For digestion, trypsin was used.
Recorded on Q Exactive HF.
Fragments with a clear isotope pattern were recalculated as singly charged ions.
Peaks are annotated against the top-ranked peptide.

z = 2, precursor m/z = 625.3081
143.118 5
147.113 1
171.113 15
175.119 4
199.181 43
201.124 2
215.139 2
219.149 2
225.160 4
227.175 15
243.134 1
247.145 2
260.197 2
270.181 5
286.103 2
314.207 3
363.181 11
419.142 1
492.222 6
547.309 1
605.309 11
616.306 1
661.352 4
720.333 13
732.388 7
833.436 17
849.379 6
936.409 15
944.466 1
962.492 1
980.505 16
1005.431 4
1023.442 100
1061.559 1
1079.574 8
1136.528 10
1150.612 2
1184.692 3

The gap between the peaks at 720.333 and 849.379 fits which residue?
Difference 129.046, in line with glutamate (E) (residue mass 129.043).

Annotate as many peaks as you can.
- y1 +R, 175.12
- y3 +GM, 363.18
- y4 +E, 492.22
- y5 +I, 605.31
- y6 +D, 720.33
- y7 +E, 849.38
- y8 +S, 936.41
- y9 +S, 1023.44
- y10 +L, 1136.53
- b2 +LL, 227.18
- b3 +S, 314.21
- b9, 944.47
- y9-H2O, 1005.43
- a2, 199.18
- prec-H2O^2, 616.31
- internal LS, 201.12
- internal IE-CO, 215.14
- internal IE, 243.13
- internal SSED, 419.14

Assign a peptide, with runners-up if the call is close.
{"LLSSEDIEGMR": "99%"}

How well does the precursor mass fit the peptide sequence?
The computed m/z is 625.3083; the error is therefore -0.3 ppm.

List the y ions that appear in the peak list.
y1, y3, y4, y5, y6, y7, y8, y9 and y10.